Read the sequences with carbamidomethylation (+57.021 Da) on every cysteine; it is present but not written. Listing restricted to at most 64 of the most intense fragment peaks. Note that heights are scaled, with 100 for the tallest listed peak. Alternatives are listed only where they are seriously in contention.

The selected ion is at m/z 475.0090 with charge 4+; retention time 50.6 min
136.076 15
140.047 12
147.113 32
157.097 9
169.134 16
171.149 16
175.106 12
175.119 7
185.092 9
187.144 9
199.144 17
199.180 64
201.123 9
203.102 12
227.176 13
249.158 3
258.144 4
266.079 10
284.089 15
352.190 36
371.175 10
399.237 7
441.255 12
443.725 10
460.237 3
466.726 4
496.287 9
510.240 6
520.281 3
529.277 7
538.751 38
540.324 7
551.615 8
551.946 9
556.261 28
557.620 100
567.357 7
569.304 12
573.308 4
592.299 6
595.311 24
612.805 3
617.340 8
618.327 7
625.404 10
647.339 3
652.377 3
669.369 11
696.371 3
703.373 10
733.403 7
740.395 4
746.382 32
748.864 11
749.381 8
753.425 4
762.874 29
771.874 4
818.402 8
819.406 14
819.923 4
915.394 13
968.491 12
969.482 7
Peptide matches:
#1 LILREPVGSNDSRSPEK (prob. 99%)
Calculated monoisotopic mass: 1896.0065 Da
Precursor error: +0.2 ppm
Backbone bonds with an ion: 10 of 16
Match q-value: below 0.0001
Organism: Nematostella vectensis
Neutral mass: 1896.007 Da
Fragment ions:
136.076 15 unassigned
140.047 12 unassigned
147.113 32 y1+
157.097 9 internal VG
169.134 16 unassigned
171.149 16 unassigned
175.106 12 unassigned
175.119 7 unassigned
185.092 9 internal SP
187.144 9 unassigned
199.144 17 unassigned
199.180 64 a2+
201.123 9 unassigned
203.102 12 unassigned
227.176 13 b2+
249.158 3 unassigned
258.144 4 y2-H2O+
266.079 10 unassigned
284.089 15 unassigned
352.190 36 y6++
371.175 10 unassigned
399.237 7 internal LRE
441.255 12 unassigned
443.725 10 unassigned
460.237 3 y4+
466.726 4 y8++
496.287 9 internal LREP
510.240 6 y9++
520.281 3 unassigned
529.277 7 unassigned
538.751 38 y10++
540.324 7 unassigned
551.615 8 unassigned
551.946 9 unassigned
556.261 28 unassigned
557.620 100 y15+++
567.357 7 unassigned
569.304 12 unassigned
573.308 4 unassigned
592.299 6 unassigned
595.311 24 y16+++
612.805 3 unassigned
617.340 8 unassigned
618.327 7 unassigned
625.404 10 b5+
647.339 3 unassigned
652.377 3 unassigned
669.369 11 unassigned
696.371 3 unassigned
703.373 10 y6+
733.403 7 unassigned
740.395 4 unassigned
746.382 32 unassigned
748.864 11 unassigned
749.381 8 unassigned
753.425 4 unassigned
762.874 29 unassigned
771.874 4 unassigned
818.402 8 y7+
819.406 14 unassigned
819.923 4 unassigned
915.394 13 unassigned
968.491 12 unassigned
969.482 7 unassigned

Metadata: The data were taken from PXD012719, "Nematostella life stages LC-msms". Biological source: Nematostella vectensis. Proteolysis was carried out with trypsin. The peptide ions were fragmented by HCD; the mass spectrometer was Q Exactive.